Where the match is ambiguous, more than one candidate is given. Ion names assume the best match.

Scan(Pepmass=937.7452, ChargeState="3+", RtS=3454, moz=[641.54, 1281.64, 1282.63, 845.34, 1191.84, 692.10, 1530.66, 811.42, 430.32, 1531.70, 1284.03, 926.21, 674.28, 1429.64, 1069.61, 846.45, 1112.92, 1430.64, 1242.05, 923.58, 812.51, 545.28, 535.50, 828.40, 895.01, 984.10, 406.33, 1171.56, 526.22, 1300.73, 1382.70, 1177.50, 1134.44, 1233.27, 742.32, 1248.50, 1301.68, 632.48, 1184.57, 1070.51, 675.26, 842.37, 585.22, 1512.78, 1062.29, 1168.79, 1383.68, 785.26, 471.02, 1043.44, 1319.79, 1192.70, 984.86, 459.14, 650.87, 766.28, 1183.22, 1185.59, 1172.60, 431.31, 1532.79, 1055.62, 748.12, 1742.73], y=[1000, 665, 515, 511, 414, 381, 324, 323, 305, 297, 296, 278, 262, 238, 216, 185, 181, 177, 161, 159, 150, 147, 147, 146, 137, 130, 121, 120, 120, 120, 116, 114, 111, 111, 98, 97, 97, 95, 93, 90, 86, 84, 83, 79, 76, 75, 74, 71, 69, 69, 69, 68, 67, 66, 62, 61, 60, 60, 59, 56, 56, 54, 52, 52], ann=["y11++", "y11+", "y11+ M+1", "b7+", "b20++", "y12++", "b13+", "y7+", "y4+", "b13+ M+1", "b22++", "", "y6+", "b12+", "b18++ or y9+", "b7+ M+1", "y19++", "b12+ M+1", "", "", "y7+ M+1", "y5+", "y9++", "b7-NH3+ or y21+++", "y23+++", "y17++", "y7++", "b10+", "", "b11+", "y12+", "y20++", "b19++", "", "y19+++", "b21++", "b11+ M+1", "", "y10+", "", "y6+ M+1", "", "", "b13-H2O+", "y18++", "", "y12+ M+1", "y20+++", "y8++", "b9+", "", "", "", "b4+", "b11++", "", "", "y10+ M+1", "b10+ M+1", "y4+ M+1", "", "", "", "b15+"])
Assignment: [+42.0106]-SAEEETRPTQEETPDEEHEDLAAR
Estimated confidence: confident, 99%
PTMs: acetylation on the N-terminus; Elemental formula: C113H175N33O51; Monoisotopic mass: 2810.2115 Da; Mass error: +0.8 ppm; Cleavages seen: 19 of 23; Protein: 40S ribosomal protein S15-3 (PAPYR_5395, A0ABQ8UHZ8)

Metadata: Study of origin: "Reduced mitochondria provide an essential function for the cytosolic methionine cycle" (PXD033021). Organism: Paratrimastix pyriformis. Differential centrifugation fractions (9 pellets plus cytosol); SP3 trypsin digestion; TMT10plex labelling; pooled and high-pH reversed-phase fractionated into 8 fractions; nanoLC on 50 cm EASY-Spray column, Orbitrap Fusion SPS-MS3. Sample details: material: cells; tmt channels: differential centrifugation subcellular fractions (LOPIT). The peptides come from proteins digested with trypsin. The instrument was Orbitrap Fusion, and the fragmentation method was CID. Fragments were measured at unit resolution, so match them within 0.5 m/z.